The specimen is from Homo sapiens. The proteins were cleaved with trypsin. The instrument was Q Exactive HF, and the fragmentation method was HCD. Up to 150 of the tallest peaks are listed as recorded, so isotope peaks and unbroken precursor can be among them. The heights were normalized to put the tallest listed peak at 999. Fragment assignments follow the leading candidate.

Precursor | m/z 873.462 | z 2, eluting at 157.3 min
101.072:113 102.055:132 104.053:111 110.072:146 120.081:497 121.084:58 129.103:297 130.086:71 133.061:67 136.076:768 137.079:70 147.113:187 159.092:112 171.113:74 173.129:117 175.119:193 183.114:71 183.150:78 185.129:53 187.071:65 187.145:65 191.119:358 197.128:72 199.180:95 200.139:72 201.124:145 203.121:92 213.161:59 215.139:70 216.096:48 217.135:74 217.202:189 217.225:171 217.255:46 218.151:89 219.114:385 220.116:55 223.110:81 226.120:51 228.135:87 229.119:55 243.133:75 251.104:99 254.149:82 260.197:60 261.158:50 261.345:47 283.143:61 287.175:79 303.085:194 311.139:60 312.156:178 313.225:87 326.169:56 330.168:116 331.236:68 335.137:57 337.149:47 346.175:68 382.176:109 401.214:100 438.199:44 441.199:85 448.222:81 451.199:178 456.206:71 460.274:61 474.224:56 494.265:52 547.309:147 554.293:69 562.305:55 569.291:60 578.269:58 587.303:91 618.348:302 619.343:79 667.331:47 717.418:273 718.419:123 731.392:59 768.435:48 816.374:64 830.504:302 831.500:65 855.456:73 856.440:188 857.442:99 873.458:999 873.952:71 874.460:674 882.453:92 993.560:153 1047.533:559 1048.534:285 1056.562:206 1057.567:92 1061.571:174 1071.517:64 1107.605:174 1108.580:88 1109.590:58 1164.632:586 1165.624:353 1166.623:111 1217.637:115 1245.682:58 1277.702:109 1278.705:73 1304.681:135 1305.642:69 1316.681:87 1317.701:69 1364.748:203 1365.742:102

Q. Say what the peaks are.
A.
imm(E)	102.055
imm(F)	120.081
imm(F) M+1	121.084
y1-H2O	129.103
y1-NH3	130.086
imm(Y)	136.076
imm(Y) M+1	137.079
y1	147.113
int LG	171.113
int IA	185.129
a2	191.119
y2-H2O	200.139
y2-NH3	201.124
int IV	213.161
int EI-CO	215.139
y2	218.151
b2	219.114
b2 M+1	220.116
int YS-CO	223.110
int EI	243.133
int YS	251.104
int FY-CO	283.143
int FY	311.139
int SEI-H2O	312.156
y3-H2O	313.225
int SEI	330.168
y3	331.236
int GNY	335.137
b3	382.176
int LGNY	448.222
b4-H2O	451.199
y4	460.274
y5	547.309
y6	618.348
y7	717.418
y7 M+1	718.419
y8	830.504
y8 M+1	831.500
prec(2+)	873.458
prec(2+) M+1	873.952
y9	993.560
y10	1107.605
y11	1164.632
y12	1277.702
y12 M+1	1278.705
y13	1364.748
y13 M+1	1365.742

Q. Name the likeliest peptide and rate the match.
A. AFYSLGNYIVASEIAK
Estimated confidence: 99%

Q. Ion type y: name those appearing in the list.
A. y1, y2, y3, y4, y5, y6, y7, y8, y9, y10, y11, y12 and y13.

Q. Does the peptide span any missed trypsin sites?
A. None.